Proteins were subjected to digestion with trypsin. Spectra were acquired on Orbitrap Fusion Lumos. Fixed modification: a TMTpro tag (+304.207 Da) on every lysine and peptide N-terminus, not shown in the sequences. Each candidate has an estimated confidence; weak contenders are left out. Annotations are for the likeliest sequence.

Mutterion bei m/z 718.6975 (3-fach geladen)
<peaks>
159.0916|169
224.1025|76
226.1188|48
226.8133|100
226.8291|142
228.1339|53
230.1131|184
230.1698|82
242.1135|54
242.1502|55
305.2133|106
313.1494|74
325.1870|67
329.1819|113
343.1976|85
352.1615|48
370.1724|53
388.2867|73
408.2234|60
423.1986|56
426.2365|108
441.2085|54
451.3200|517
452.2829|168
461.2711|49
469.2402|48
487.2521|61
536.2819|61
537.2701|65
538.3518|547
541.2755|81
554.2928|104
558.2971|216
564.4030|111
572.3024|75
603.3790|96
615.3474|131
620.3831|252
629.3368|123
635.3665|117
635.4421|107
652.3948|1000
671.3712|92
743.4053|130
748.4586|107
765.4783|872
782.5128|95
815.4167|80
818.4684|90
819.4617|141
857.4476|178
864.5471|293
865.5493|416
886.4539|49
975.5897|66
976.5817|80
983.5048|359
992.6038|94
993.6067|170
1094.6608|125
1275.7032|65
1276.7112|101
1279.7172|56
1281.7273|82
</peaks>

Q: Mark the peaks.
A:
558.2971 → y5
629.3368 → y6
815.4167 → y7
886.4539 → y8
983.5048 → y9
452.2829 → b1
615.3474 → b2
743.4053 → b3
857.4476 → b4
541.2755 → y5-NH3
159.0916 → imm W
305.2133 → tag ion

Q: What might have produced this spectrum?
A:
#1 FYQNWQPAWAPGTQR: 99%
Another precursor seems to contribute: QAVTNPQNTLFAIK, 3+, precursor 718.42. Ions: y1 451.3200, y2 564.4030, b3 603.3790, y3 635.4421, y4 782.5128, b5 818.4684